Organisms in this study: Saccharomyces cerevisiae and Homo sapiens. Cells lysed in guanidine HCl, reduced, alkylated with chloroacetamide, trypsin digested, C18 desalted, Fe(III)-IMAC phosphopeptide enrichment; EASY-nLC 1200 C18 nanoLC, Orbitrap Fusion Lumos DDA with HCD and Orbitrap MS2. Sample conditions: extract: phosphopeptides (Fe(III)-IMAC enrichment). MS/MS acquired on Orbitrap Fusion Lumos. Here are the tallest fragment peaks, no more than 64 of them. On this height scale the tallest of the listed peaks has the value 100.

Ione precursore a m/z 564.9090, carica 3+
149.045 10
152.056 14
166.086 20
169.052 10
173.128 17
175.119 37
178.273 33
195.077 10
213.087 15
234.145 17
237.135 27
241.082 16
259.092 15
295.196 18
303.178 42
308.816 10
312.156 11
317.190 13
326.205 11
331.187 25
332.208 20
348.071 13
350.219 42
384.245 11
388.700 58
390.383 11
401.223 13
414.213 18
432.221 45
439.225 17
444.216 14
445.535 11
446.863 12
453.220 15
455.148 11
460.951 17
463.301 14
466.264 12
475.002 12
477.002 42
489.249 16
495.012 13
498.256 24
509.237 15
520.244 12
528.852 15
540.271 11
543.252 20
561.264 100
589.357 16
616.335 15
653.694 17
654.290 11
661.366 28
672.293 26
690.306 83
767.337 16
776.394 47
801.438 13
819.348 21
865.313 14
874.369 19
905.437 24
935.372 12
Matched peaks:
175.119  y1
303.178  y2
432.221  y3
561.264  y4
690.306  y5
819.348  y6
237.135  b2
350.219  b3
463.301  b4
874.369  b7
414.213  y3-H2O
543.252  y4-H2O
672.293  y5-H2O
332.208  b3-H2O
661.366  b6-H3PO4
331.187  b6-H3PO4(2+)
776.394  b7-H3PO4
388.700  b7-H3PO4(2+)
905.437  b8-H3PO4
453.220  b8-H3PO4(2+)
241.082  int(EE-H2O)
259.092  int(EE)
Best hit: HVIIT(+79.97)DDEEEEQR
Confidence: 0.99
Modifications: phosphorylation on T5
Molecular formula: C66H106N19O31P
Precursor mass error: +0.7 ppm
Intensity explained: 54%
Order taken from the database: H1-V2, T5-D7